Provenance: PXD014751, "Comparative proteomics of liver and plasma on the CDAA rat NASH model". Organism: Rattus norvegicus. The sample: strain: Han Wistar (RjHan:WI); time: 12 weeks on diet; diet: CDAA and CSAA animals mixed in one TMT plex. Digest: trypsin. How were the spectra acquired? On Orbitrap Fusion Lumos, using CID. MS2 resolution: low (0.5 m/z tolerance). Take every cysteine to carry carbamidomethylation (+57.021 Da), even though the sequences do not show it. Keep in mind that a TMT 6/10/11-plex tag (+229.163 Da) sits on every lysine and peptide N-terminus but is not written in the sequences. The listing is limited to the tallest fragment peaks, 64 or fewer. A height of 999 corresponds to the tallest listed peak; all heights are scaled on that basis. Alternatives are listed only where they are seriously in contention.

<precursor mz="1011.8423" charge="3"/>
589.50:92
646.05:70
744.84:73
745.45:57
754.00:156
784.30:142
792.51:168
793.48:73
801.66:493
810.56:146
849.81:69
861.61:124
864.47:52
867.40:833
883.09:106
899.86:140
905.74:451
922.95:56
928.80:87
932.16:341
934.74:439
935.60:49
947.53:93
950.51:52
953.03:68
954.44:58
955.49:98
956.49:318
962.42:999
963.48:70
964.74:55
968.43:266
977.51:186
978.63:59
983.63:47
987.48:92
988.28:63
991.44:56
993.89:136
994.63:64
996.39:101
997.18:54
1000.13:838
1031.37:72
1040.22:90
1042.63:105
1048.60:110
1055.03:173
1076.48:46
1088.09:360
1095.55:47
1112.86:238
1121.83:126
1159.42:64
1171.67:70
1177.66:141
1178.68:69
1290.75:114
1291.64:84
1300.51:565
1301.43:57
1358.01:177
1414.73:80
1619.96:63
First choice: TAFDEAIAELDTLNEESYKDSTL
P(correct): 99%
Other candidates: none
Mass error: -2.3 ppm | Intensity explained: 47% | Bonds covered: 13 of 22 | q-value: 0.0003 | Protein match: 14-3-3 protein beta/alpha (Ywhab, P35213) | Residues: 196-218 | Residues whose order the peaks leave open: T1-A6, D11-T12, K19-D20, S21-L23
Fragment assignments:
* 589.50 = b9^2
* 744.84 = b12-H2O^2
* 754.00 = b12^2
* 792.51 = y5
* 801.66 = b13-H2O^2
* 810.56 = b13^2
* 864.47 = b6
* 867.40 = b14^2
* 922.95 = b15-H2O^2
* 932.16 = b15^2
* 955.49 = y6
* 977.51 = b7
* 978.63 = b7 M+1
* 987.48 = b16-H2O^2
* 993.89 = y15^2
* 996.39 = b16^2
* 1040.22 = b17^2
* 1042.63 = y7
* 1048.60 = b8
* 1112.86 = b18-H2O^2 or y18-NH3^2
* 1121.83 = b18^2
* 1171.67 = y8
* 1177.66 = b9
* 1178.68 = b9 M+1
* 1290.75 = b10
* 1291.64 = b10 M+1
* 1300.51 = b19^2 or y9
* 1358.01 = b20^2
* 1414.73 = y10
* 1619.96 = b13